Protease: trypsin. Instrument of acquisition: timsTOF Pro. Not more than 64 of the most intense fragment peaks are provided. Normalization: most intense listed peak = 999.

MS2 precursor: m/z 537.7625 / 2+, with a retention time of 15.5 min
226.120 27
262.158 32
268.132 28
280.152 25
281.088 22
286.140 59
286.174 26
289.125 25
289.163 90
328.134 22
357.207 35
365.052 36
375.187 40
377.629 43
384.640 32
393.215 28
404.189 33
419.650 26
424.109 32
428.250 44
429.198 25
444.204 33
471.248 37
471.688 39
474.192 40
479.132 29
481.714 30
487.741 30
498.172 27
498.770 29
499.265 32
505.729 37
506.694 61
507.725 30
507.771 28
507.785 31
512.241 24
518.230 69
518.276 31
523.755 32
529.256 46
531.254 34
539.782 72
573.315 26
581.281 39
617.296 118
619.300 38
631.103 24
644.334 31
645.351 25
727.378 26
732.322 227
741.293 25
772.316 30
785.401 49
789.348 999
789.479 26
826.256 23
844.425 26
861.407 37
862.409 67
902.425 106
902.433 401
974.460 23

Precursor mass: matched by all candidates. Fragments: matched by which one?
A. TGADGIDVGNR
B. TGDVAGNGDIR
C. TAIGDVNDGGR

Answer: C, TAIGDVNDGGR. b and y ions matched: 1 for A, 1 for B and 8 for C.

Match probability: 99%
Explained peaks: y8+ 789.348, y9+ 902.433, y7+ 732.322, y6+ 617.296, y3+ 289.163, y5+ 518.230, int(IGD) 286.140, p-NH3++ 529.256, y4+ 404.189, y8-NH3+ 772.316, b3+ 286.174